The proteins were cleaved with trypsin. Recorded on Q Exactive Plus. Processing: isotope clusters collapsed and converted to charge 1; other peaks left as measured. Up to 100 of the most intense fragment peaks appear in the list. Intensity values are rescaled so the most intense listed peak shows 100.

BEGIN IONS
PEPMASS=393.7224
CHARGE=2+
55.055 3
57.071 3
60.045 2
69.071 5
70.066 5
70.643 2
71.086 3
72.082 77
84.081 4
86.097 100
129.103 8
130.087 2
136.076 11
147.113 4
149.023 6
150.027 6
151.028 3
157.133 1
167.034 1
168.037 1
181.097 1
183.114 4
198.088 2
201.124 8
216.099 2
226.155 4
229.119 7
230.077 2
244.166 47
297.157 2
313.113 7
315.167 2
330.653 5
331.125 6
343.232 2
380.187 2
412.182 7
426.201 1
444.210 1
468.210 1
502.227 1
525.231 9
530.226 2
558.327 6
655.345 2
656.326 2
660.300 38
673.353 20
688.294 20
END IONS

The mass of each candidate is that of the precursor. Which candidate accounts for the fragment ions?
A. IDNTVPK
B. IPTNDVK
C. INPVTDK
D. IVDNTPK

The answer is A.

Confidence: 99%
Annotated peaks: 147.113 -> y1, 244.166 -> y2, 343.232 -> y3, 558.327 -> y5, 673.353 -> y6, 229.119 -> b2, 444.210 -> b4, 129.103 -> y1-H2O, 130.087 -> y1-NH3, 226.155 -> y2-H2O, 655.345 -> y6-H2O, 656.326 -> y6-NH3, 426.201 -> b4-H2O, 201.124 -> a2, 315.167 -> a3, 198.088 -> internal-NT-H2O, 216.099 -> internal-NT, 230.077 -> internal-DN, 313.113 -> internal-DNT-H2O, 331.125 -> internal-DNT, 70.066 -> imm. P, 72.082 -> imm. V, 84.081 -> imm. K-NH3, 86.097 -> imm. L/I